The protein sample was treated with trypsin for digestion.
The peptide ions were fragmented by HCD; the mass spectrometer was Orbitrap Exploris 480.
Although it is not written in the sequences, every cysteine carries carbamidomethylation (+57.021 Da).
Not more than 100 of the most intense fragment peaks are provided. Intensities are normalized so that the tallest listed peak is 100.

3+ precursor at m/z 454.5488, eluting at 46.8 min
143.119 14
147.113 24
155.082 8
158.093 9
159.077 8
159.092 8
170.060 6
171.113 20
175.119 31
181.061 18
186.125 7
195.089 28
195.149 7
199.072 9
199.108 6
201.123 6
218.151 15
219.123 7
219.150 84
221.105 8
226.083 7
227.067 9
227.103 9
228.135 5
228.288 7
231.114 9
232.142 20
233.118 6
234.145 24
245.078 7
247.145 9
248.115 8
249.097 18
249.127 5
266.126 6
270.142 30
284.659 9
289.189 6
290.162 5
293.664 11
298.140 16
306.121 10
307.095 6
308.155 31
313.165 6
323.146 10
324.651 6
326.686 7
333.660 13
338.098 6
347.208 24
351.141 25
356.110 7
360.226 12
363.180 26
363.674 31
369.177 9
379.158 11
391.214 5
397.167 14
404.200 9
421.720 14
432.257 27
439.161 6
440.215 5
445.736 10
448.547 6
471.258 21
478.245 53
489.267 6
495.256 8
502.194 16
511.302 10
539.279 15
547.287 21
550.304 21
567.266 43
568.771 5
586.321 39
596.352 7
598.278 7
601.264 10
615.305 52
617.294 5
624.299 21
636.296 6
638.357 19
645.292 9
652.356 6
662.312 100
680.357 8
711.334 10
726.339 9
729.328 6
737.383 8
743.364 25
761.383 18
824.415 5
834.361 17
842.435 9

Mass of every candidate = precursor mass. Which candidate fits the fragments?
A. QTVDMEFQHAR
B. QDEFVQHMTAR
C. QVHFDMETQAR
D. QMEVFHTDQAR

Answer: B
Matched b and y fragment ions: 2 for A, 10 for B, 3 for C and 2 for D.

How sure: secure
Peak identities: 158.093 -> y(1)-NH3+, 175.119 -> y(1)+, 226.083 -> b(2)-H2O+, 227.067 -> b(2)-NH3+, 231.114 -> y(4)-NH3++, 308.155 -> y(5)++, 347.208 -> y(3)+, 356.110 -> b(3)-NH3+, 363.180 -> y(6)-H2O++, 363.674 -> y(6)-NH3++, 397.167 -> internal-QHM, 421.720 -> y(7)++, 448.547 -> parent-H2O+++, 478.245 -> y(4)+, 495.256 -> y(8)++, 502.194 -> b(4)-H2O+, 598.278 -> y(5)-NH3+, 601.264 -> b(5)-H2O+, 615.305 -> y(5)+, 617.294 -> y(10)++, 726.339 -> y(6)-NH3+, 729.328 -> b(6)-H2O+, 743.364 -> y(6)+, 824.415 -> y(7)-H2O+, 842.435 -> y(7)+